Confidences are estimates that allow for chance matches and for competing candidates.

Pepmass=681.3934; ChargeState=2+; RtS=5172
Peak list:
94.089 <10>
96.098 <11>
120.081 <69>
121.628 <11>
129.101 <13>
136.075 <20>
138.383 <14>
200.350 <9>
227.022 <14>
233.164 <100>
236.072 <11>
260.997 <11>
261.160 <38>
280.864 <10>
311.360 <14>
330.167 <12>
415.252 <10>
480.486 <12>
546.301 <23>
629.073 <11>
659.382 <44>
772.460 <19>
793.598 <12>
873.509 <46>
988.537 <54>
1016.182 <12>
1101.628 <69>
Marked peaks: 546.301 -> y5, 659.382 -> y6 +L, 772.460 -> y7 +I, 873.509 -> y8 +T, 988.537 -> y9 +D, 1101.628 -> y10 +L, 261.160 -> b2 +FI, 233.164 -> a2, 330.167 -> int(LDT), 120.081 -> F immonium
Best hit: FILDTILNGLSR (0.99)
Modifications: none | Molecular formula: C62H104N16O18 | Share of listed intensity explained: 70% | Backbone bonds with an ion: 6 of 11 | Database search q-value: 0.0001 | Residues whose order the peaks leave open: F1-I2, N8-R12

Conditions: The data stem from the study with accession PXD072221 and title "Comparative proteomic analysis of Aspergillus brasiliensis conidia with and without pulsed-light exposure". Organism(s): Aspergillus brasiliensis CBS 101740. Recorded for this sample: strain: CBS 101740; material: conidia; treatment: untreated control; dose: 0 J/cm2. Peptides were produced with trypsin as the protease. Mass spectrometer: Q Exactive HF.